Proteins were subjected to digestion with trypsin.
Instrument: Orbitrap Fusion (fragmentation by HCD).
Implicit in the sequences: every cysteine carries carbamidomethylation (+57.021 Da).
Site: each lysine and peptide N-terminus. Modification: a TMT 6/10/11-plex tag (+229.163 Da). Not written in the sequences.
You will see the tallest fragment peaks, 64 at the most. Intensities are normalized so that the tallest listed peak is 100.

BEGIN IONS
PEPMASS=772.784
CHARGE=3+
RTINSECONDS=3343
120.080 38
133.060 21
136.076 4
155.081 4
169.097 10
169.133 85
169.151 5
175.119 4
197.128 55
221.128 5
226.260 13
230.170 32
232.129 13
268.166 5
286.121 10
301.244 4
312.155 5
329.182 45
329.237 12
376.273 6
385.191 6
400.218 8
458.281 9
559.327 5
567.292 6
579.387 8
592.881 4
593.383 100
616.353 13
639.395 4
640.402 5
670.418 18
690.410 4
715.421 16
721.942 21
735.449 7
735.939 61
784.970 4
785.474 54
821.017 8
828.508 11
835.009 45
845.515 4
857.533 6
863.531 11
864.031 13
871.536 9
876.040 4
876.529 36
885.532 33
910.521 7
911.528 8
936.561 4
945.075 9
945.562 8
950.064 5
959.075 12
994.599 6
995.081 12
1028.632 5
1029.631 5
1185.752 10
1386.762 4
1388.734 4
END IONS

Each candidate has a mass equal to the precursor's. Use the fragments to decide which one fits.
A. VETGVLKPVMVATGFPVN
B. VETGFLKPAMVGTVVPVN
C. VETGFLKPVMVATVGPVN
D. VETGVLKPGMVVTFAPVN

D - VETGVLKPGMVVTFAPVN. Matched b and y ions stand at 12 for A, 8 for B, 8 for C and 19 for D.

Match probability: 99%
Fragment ions: y1 = 133.060, y2 = 232.129, y3 = 329.182, y4 = 400.218, b1 = 329.237, b2 = 458.281, b3 = 559.327, b4 = 616.353, b5 = 715.421, b6 = 828.508, b7 = 1185.752, b7^2 = 593.383, b9^2 = 670.418, b10^2 = 735.939, b11^2 = 785.474, b12^2 = 835.009, b13^2 = 885.532, b14^2 = 959.075, b15^2 = 994.599, y3-NH3 = 312.155, b13-H2O^2 = 876.529, b14-H2O^2 = 950.064, a1 = 301.244, internal PG = 155.081, internal AP = 169.097, internal PV-CO = 169.133, internal PV = 197.128, internal APV = 268.166, internal PGM = 286.121, internal PGMV = 385.191, imm. F = 120.080, cleaved tag = 230.170